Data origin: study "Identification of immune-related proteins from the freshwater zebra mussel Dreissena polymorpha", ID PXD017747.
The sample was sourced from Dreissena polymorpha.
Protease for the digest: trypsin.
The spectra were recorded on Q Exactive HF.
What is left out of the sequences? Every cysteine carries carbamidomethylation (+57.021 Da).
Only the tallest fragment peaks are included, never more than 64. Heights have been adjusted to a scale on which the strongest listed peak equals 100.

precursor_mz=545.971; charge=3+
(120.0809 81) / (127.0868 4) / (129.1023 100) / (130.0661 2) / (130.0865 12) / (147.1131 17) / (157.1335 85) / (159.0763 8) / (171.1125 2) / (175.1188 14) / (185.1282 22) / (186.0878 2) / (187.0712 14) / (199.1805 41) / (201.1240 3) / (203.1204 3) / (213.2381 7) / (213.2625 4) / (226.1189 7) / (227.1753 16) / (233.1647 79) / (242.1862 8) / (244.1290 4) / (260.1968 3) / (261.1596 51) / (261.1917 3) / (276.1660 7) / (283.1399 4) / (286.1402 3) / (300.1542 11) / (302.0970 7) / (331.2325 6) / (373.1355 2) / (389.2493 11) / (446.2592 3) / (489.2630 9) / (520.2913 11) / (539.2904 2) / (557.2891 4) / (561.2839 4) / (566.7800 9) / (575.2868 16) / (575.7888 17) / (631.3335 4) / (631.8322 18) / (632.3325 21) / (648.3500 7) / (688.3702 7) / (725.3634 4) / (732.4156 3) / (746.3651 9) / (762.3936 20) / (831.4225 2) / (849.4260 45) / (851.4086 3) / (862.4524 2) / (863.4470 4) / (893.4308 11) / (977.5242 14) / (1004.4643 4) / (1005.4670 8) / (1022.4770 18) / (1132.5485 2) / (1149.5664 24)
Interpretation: LFLIGDKSNQMLTR - 0.99
Formula: C72H122N20O21S | Theoretical neutral mass: 1634.8814 Da | Bond coverage: 11 of 13 | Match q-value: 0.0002 | Source protein: ATP synthase subunit gamma (DPMN_016351, A0A9D4N9K0) | Protein positions: 122-135 | Organism: Dreissena polymorpha
What each peak is: 120.0809 imm. F; 171.1125 int. IG; 175.1188 y1+; 199.1805 int. LI-CO; 227.1753 int. LI; 233.1647 a2+; 244.1290 int. DK; 261.1596 b2+; 276.1660 y2+; 286.1402 int. IGD; 389.2493 y3+; 489.2630 y8++; 520.2913 y4+; 575.2868 y10++; 575.7888 y10++ iso1; 631.8322 y11++; 632.3325 y11++ iso1; 648.3500 y5+; 688.3702 y12++; 762.3936 y6+; 849.4260 y7+; 977.5242 y8+; 1132.5485 y10-NH3+; 1149.5664 y10+
Likely co-fragmented peptide: ALDALKEFNADDAIK/3 at m/z 545.29, with 147.1131 y1+; 185.1282 b2+; 260.1968 y2+; 300.1542 b3+; 331.2325 y3+; 446.2592 y4+; 561.2839 y5+; 746.3651 y7+; 893.4308 y8+; 1022.4770 y9+